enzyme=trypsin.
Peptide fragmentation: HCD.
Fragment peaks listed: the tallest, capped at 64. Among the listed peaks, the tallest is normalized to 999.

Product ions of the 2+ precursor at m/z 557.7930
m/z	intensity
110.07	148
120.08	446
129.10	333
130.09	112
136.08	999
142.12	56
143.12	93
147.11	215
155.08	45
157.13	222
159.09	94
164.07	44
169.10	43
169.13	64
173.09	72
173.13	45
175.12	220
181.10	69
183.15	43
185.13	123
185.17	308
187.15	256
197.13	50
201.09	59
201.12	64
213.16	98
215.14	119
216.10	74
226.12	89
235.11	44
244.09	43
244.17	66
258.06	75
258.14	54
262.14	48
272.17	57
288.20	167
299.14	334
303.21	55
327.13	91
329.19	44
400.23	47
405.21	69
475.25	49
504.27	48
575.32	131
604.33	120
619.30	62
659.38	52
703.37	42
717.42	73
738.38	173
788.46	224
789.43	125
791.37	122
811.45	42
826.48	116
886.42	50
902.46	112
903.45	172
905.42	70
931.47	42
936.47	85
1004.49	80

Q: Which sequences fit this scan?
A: YYAISQIEK (very strong, 99%)

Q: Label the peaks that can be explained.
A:
y(1)-H2O 129.10
y(1)-NH3 130.09
immonium Y 136.08
y(1) 147.11
y(2)-H2O 258.14
a(2) 299.14
b(2) 327.13
y(5) 604.33
y(6) 717.42
y(7) 788.46